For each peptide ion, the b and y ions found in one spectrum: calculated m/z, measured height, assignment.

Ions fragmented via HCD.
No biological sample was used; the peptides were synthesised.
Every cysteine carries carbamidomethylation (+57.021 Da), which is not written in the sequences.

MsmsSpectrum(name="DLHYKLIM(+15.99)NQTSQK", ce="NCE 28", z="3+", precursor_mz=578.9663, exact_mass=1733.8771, ms2=[(147.113, 31, "y1"), (229.118, 8, "b2"), (362.203, 8, "y3"), (366.177, 46, "b3"), (385.713, 8, "b6(2+)"), (426.698, 8, "y7(2+)"), (442.255, 8, "b7(2+)"), (463.251, 31, "y4"), (515.773, 8, "b8(2+)"), (591.310, 15, "y5"), (603.829, 15, "y10(2+)"), (636.824, 15, "b10(2+)"), (657.336, 8, "b5"), (685.361, 100, "y11(2+)"), (705.353, 31, "y6"), (730.864, 8, "b12(2+)"), (753.890, 85, "y12(2+)"), (770.420, 15, "b6"), (852.388, 23, "y7"), (883.504, 8, "b7"), (1078.556, 8, "y9")])

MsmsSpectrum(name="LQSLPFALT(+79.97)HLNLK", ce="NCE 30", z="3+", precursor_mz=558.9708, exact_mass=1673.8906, ms2=[(147.113, 8, "y1"), (242.150, 32, "b2"), (260.197, 6, "y2"), (329.182, 9, "b3"), (374.240, 8, "y3"), (487.324, 4, "y4"), (495.263, 3, "y8(2+)"), (617.323, 100, "y10(2+)"), (624.383, 7, "y5"), (673.865, 10, "y11(2+)"), (717.381, 23, "y12(2+)"), (764.900, 3, "b13(2+)"), (805.397, 5, "y6"), (918.481, 4, "y7"), (989.518, 10, "y8"), (1233.639, 10, "y10")])

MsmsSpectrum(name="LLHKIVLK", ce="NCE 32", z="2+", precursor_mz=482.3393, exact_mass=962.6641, ms2=[(147.113, 36, "y1"), (227.175, 8, "b2"), (260.197, 12, "y2"), (359.265, 7, "y3"), (364.234, 19, "b3"), (369.255, 100, "y6(2+)"), (425.797, 27, "y7(2+)"), (472.349, 13, "y4"), (492.329, 12, "b4"), (600.444, 28, "y5"), (605.413, 16, "b5"), (704.482, 29, "b6"), (737.503, 41, "y6"), (817.566, 7, "b7")])

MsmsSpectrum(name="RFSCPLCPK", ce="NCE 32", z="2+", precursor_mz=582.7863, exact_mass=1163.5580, ms2=[(147.113, 18, "y1"), (244.166, 100, "y2"), (276.123, 4, "b4(2+)"), (304.177, 1, "b2"), (324.650, 15, "b5(2+)"), (381.192, 4, "b6(2+)"), (391.209, 2, "b3"), (404.196, 24, "y3"), (461.207, 2, "b7(2+)"), (517.280, 1, "y4"), (551.240, 42, "b4"), (614.333, 6, "y5"), (648.292, 3, "b5"), (761.376, 52, "b6"), (774.364, 1, "y6"), (861.396, 2, "y7"), (921.407, 72, "b7"), (1008.464, 3, "y8")])

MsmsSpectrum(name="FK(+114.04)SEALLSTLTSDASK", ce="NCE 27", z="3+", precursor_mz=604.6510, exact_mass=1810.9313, ms2=[(147.113, 2, "y1"), (234.145, 4, "y2"), (305.182, 5, "y3"), (339.166, 1, "b5(2+)"), (361.190, 3, "y7(2+)"), (390.214, 4, "b2"), (395.708, 10, "b6(2+)"), (411.714, 2, "y8(2+)"), (420.209, 6, "y4"), (452.250, 18, "b7(2+)"), (455.230, 4, "y9(2+)"), (477.246, 2, "b3"), (495.766, 6, "b8(2+)"), (507.241, 21, "y5"), (511.772, 1, "y10(2+)"), (606.288, 1, "b4"), (608.289, 83, "y6"), (653.356, 3, "b11(2+)"), (677.325, 31, "b5"), (721.373, 46, "y7"), (790.409, 100, "b6"), (822.420, 31, "y8"), (903.493, 22, "b7"), (909.452, 58, "y9"), (990.525, 5, "b8"), (1022.536, 7, "y10"), (1091.573, 5, "b9")])

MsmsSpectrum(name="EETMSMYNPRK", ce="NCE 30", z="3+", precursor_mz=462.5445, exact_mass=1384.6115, ms2=[(147.113, 5, "y1"), (200.637, 3, "y3(2+)"), (257.658, 3, "y4(2+)"), (259.092, 6, "b2"), (339.190, 16, "y5(2+)"), (400.267, 44, "y3"), (404.710, 25, "y6(2+)"), (448.226, 100, "y7(2+)"), (513.747, 42, "y8(2+)"), (514.310, 38, "y4"), (564.270, 24, "y9(2+)"), (628.792, 2, "y10(2+)"), (677.373, 74, "y5"), (808.413, 21, "y6"), (895.445, 62, "y7"), (1026.486, 4, "y8")])

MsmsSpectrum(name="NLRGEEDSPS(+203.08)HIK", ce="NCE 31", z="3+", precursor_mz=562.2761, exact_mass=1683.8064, ms2=[(147.113, 19, "y1"), (228.134, 4, "b2"), (260.197, 25, "y2"), (384.235, 4, "b3"), (397.256, 16, "y3"), (407.688, 3, "b7(2+)"), (570.299, 9, "b5"), (699.342, 10, "b6"), (784.420, 12, "y5"), (814.369, 100, "b7"), (901.401, 27, "b8")])

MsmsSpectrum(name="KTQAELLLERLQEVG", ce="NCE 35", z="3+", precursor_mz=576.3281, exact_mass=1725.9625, ms2=[(175.108, 58, "y2"), (230.150, 15, "b2"), (279.648, 5, "b5(2+)"), (304.150, 4, "y3"), (336.190, 4, "b6(2+)"), (358.208, 11, "b3"), (392.732, 2, "b7(2+)"), (429.246, 15, "b4"), (472.264, 1, "y8(2+)"), (558.288, 58, "b5"), (591.846, 40, "b10(2+)"), (648.388, 27, "b11(2+)"), (671.372, 100, "b6"), (701.394, 9, "y6"), (712.417, 67, "b12(2+)"), (776.938, 98, "b13(2+)"), (784.456, 51, "b7"), (826.473, 2, "b14(2+)"), (830.437, 23, "y7"), (897.540, 6, "b8"), (943.521, 24, "y8"), (1026.583, 3, "b9"), (1056.605, 3, "y9")])

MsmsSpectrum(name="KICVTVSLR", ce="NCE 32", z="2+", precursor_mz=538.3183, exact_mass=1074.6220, ms2=[(175.119, 9, "y1"), (242.186, 7, "b2"), (288.203, 1, "y2"), (375.235, 5, "y3"), (402.217, 3, "b3"), (417.729, 2, "y7(2+)"), (474.303, 6, "y4"), (501.285, 2, "b4"), (575.351, 26, "y5"), (602.333, 1, "b5"), (674.420, 22, "y6"), (834.450, 100, "y7"), (947.534, 39, "y8")])

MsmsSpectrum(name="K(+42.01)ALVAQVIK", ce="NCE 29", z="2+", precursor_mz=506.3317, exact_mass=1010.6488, ms2=[(147.113, 13, "y1"), (242.150, 58, "b2"), (260.197, 11, "y2"), (327.203, 2, "b6(2+)"), (355.234, 45, "b3"), (359.265, 7, "y3"), (454.302, 7, "b4"), (487.324, 6, "y4"), (525.340, 3, "b5"), (558.361, 39, "y5"), (653.398, 7, "b6"), (657.429, 45, "y6"), (752.466, 7, "b7"), (770.513, 100, "y7"), (841.551, 36, "y8"), (865.551, 2, "b8")])